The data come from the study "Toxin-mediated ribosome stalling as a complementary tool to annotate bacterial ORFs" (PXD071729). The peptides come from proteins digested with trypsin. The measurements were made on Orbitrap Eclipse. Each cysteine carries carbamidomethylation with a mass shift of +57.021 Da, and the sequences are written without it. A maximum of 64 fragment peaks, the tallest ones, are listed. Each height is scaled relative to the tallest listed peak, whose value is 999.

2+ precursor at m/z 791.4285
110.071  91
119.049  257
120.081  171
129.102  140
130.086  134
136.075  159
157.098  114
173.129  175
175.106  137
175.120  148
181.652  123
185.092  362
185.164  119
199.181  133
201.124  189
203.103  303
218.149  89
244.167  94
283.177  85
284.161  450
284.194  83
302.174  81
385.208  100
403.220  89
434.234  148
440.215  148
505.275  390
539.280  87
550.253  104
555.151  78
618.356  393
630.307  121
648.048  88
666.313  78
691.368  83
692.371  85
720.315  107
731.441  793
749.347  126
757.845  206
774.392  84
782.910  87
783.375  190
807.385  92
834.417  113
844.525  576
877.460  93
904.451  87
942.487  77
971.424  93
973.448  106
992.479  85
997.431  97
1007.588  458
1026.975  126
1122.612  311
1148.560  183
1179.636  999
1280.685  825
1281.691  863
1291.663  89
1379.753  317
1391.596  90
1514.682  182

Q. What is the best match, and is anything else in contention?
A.
* TTVTGDYIIIATGTR | almost certain, 99%

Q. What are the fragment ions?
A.
1179.636,y11
1281.691,y12 13C
1280.685,y12
731.441,y7
844.525,y8
1007.588,y9
284.161,b3-H2O
618.356,y6
505.275,y5
185.092,b2-H2O
1379.753,y13
1122.612,y10
203.103,b2
201.124,internal TV
173.129,internal TV-CO
136.075,immonium Y
175.120,y1
434.234,y4
175.106,a2
720.315,b7-H2O
385.208,b4-H2O
403.220,b4
782.910,prec-NH3++
302.174,b3

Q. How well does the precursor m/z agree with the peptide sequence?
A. The computed m/z is 791.4278; the error is therefore +0.9 ppm.

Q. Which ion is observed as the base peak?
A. The m/z 1179.636 peak is y11, meaning the last 11 residues (GDYIIIATGTR), charge 1+.